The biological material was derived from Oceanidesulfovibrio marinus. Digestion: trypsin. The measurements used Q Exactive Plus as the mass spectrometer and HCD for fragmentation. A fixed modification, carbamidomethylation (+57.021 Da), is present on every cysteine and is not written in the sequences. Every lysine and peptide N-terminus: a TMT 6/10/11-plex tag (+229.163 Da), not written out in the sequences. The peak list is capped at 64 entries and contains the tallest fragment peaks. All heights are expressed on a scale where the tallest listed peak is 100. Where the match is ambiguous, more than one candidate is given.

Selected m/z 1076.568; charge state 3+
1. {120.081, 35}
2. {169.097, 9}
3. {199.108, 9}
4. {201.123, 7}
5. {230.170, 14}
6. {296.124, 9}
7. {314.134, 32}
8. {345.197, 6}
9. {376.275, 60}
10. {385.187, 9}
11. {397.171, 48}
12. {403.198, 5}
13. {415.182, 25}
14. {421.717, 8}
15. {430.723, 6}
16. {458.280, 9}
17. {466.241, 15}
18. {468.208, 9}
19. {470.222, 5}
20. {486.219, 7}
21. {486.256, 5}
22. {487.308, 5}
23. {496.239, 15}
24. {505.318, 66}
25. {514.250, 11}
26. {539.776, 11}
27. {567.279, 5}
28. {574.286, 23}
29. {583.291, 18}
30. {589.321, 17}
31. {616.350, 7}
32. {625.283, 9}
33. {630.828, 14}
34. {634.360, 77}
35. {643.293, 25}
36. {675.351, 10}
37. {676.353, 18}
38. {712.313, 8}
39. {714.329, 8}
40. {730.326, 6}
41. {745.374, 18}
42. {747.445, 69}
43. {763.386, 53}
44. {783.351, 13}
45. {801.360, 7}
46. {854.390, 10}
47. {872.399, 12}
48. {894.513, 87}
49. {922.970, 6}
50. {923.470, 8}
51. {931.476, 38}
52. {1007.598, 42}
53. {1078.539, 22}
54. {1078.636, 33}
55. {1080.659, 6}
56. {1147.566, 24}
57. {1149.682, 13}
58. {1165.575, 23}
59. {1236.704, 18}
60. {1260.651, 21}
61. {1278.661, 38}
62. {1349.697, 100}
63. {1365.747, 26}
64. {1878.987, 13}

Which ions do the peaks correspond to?
376.28 y1+ +K; 505.32 y2+ +E; 634.36 y3+ +E; 747.45 y4+ +L; 894.51 y5+ +F; 1007.60 y6+ +L; 1078.64 y7+ +A; 1236.70 y9+ +SA; 1365.75 y10+ +E; 1878.99 y15+; 345.20 b1+ +D; 458.28 b2+ +I; 589.32 b3+ +M; 676.35 b4+ +S; 763.39 b5+ +S; 931.48 b7+ +PA; 1078.54 b8+ +F; 1165.58 b9+ +S; 1278.66 b10+ +I; 1349.70 b11+ +A; 487.31 y2-H2O+; 616.35 y3-H2O+; 745.37 b5-H2O+; 1147.57 b9-H2O+; 1260.65 b10-H2O+; 169.10 PA internal; 199.11 PT internal; 201.12 SI internal; 296.12 PTD-H2O internal; 314.13 PTD internal; 403.20 SPAF internal; 415.18 PTDT internal; 514.25 PTDTV internal; 643.29 PTDTVE internal; 120.08 Imm-F; 230.17 cleaved tag

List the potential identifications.
DIMSSPAFSIAPTDTVESAALFLEEK (99%)

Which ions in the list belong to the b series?
b1, b2, b3, b4, b5, b7, b8, b9, b10 and b11.